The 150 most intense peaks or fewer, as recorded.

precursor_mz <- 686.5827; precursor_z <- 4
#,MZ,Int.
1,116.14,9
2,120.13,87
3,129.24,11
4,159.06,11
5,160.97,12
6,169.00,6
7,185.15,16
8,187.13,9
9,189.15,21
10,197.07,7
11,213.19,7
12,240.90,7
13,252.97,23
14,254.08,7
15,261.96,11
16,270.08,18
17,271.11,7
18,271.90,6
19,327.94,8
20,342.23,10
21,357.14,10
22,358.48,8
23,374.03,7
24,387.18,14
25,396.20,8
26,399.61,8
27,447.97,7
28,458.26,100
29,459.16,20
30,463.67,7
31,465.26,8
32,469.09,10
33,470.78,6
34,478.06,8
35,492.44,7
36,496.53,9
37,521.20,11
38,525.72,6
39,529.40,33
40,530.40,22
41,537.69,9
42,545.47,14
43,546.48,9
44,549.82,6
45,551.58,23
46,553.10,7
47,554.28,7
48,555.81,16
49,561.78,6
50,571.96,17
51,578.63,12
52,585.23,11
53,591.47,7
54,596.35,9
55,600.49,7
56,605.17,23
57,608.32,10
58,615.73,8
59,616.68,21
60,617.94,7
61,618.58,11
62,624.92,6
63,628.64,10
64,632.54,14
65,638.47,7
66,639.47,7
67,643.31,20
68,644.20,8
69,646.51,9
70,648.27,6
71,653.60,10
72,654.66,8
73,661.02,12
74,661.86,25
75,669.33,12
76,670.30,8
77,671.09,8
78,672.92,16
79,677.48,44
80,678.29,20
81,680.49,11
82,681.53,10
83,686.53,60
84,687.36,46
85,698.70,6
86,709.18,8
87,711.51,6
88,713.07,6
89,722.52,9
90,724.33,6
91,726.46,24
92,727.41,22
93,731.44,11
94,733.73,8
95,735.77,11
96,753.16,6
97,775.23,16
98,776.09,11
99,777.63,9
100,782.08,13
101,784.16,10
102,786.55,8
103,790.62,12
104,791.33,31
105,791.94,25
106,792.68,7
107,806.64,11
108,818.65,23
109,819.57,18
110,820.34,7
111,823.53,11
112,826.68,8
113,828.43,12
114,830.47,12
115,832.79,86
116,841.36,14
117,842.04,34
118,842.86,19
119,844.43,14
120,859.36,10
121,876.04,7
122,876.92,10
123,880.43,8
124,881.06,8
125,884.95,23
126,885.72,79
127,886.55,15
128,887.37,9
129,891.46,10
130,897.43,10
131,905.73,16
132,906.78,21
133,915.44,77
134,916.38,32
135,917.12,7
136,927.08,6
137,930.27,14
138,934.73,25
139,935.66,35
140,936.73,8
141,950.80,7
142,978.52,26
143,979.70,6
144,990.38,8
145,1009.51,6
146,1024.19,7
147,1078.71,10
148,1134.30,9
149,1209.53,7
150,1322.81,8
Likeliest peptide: DHKDERLDEALEETFPSSDPVSVK 0.99
Modified residues: none
Formula: C117H183N31O45
Mass error: +1.2 ppm
Explained intensity: 22%
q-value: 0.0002
Measured neutral mass: 2742.302 Da
Annotation:
ion	m/z
y5	529.40
y7	731.44
y9	915.44
y9^2	458.26
y13^2	711.51
b2	252.97
b8	1009.51
b10	1209.53
b11	1322.81
b11^2	661.86
b12^2	726.46
b13^2	791.33
b14^2	841.36
y9-H2O	897.43
immonium F	120.13
y9 iso1	916.38

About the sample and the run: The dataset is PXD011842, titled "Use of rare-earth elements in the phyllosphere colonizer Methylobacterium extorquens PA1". The origin of the sample is Methylorubrum extorquens PA1. Experimental condition: strain: PA1; material: bacterial cells; setting: in planta (Arabidopsis thaliana phyllosphere). The digesting enzyme was trypsin. For these measurements the instrument was Orbitrap Fusion and fragmentation was done by HCD. The fragment scans are low resolution (about ±0.5 m/z).